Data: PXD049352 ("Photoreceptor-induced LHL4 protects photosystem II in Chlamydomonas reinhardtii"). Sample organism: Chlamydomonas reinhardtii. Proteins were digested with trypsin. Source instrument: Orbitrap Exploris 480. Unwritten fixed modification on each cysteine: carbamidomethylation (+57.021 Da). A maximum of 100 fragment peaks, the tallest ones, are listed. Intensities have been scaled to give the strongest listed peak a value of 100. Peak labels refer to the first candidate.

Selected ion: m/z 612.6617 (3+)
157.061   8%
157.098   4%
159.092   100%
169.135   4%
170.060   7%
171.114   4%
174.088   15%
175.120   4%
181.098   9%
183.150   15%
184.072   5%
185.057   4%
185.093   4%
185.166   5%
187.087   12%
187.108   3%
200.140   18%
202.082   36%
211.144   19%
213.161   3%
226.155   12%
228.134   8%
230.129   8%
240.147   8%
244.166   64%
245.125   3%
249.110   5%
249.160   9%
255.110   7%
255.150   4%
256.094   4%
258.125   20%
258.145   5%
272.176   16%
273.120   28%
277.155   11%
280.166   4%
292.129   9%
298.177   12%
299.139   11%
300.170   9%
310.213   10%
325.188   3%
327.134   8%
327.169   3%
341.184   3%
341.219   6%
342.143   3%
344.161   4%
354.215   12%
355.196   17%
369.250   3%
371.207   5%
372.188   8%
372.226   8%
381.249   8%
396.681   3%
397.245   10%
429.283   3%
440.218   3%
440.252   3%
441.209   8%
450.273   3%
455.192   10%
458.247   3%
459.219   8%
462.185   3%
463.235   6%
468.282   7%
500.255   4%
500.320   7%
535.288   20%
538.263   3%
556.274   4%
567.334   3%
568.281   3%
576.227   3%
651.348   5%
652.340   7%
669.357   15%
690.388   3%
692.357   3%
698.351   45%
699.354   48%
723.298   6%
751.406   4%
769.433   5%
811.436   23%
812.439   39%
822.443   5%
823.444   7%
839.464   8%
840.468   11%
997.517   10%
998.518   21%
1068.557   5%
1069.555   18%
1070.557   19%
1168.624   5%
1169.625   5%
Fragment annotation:
- y2, 244.17
- y3, 372.23
- y4, 535.29
- y5, 698.35
- y6, 811.44
- y7, 997.52
- y8, 1068.56
- b2, 202.08
- b3, 273.12
- b4, 372.19
- b5, 459.22
- b6, 556.27
- b7, 669.36
- b9, 839.46
- y2-H2O, 226.16
- y3-H2O, 354.22
- y3-NH3, 355.20
- b2-H2O, 184.07
- b2-NH3, 185.06
- b3-H2O, 255.11
- b3-NH3, 256.09
- b5-H2O, 441.21
- b6-H2O, 538.26
- b7-H2O, 651.35
- b8-NH3, 751.41
- b9-NH3, 822.44
- a2, 174.09
- a3, 245.13
- int. SP-CO, 157.10
- int. AV, 171.11
- int. PL-CO, 183.15
- int. SP, 185.09
- int. LV-CO, 185.17
- int. VS, 187.11
- int. PL, 211.14
- int. LV, 213.16
- int. AW-CO, 230.13
- int. IY-CO, 249.16
- int. AW, 258.13
- int. SAV, 258.15
- int. WI-CO, 272.18
- int. IY, 277.16
- int. SPL-H2O, 280.17
- int. YQ, 292.13
- int. SPL, 298.18
- int. YY-CO, 299.14
- int. WI, 300.17
- int. PLV, 310.21
- int. YY, 327.13
- int. AWI, 371.21
- int. PLVA, 381.25
- int. VSPL, 397.25
- int. IYY, 440.22
- int. YYQ, 455.19
- int. WIY, 463.24
- int. IYYQ, 568.28
- immonium W, 159.09
Suggested sequence: NSAVSPLVAWIYYQPK (99%)
Modified residues: none; Molecular formula: C88H130N20O23; Calculated monoisotopic mass: 1834.9618 Da; Share of listed intensity explained: 67%; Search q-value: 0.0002; Order not fixed by the main ion series: N1-S2, P15-K16